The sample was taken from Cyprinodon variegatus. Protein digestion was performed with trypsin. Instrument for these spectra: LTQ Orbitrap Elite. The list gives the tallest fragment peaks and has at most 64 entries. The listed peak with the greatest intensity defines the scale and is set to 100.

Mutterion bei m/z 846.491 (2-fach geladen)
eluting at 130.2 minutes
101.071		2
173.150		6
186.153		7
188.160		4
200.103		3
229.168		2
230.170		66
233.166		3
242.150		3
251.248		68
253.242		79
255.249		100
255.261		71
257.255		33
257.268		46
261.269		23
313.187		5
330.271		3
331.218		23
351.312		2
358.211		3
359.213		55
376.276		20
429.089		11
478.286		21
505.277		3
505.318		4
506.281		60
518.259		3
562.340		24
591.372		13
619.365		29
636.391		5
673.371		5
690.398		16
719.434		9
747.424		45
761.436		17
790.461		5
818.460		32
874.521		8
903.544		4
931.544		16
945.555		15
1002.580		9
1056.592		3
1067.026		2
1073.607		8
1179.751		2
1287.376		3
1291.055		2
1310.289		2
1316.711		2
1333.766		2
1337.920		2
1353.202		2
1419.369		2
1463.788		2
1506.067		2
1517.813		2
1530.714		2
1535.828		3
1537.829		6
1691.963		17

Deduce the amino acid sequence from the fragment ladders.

Since the precursor at m/z 846.491 has charge 2+, its neutral mass is 1690.967 Da.

For the y series, read from the C-terminus and start from water plus a proton (19.018):
y1 376.276: +357.258 = K(+229.16)
y2 505.318: +129.042 = E
y3 562.340: +57.022 = G
y4 690.398: +128.058 = Q
y5 761.436: +71.038 = A
y6 874.521: +113.085 = L/I
y7 945.555: +71.034 = A
y8 1073.607: +128.052 = Q
y10 1333.766: +260.159 = a gap that fits F + L/I (order open)
MH+ minus the last y ion: 358.21 = E with the terminal +229.16

Reading from the N-terminal end, the b series starts at a proton (1.007):
b1 359.213: +358.206 = E with the terminal +229.16
b2 506.281: +147.068 = F
b3 619.365: +113.084 = L/I
b4 747.424: +128.059 = Q
b5 818.460: +71.036 = A
b6 931.544: +113.084 = L/I
b7 1002.580: +71.036 = A
b ion 1316.711: +314.131 = a gap that fits Q + W (order open)
From the last b ion to the whole peptide (MH+, less water): 357.25 = K(+229.16)

matched_peptide = (tmt)-EFIQALAQGEK(tmt); calculated_mass = 1690.966 Da. The mass differences alone cannot distinguish L from I.

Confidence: 99%
Labelled peaks: 230.170 [tag ion] | 506.281 [b2+] | 359.213 [b1+] | 747.424 [b4+] | 818.460 [b5+] | 619.365 [b3+] | 562.340 [y3+] | 331.218 [a1+] | 478.286 [a2+] | 376.276 [y1+] | 1691.963 [prec+] | 761.436 [y5+] | 931.544 [b6+] | 690.398 [y4+] | 945.555 [y7+] | 591.372 [a3+] | 1002.580 [b7+] | 1073.607 [y8+] | 874.521 [y6+] | 673.371 [y4-NH3+] | 313.187 [internal-IQA] | 790.461 [a5+] | 505.318 [y2+] | 903.544 [a6+] | 200.103 [internal-QA] | 242.150 [internal-IQ] | 1056.592 [y8-NH3+] | 101.071 [immonium Q] | 1316.711 [b10+] | 1333.766 [y10+]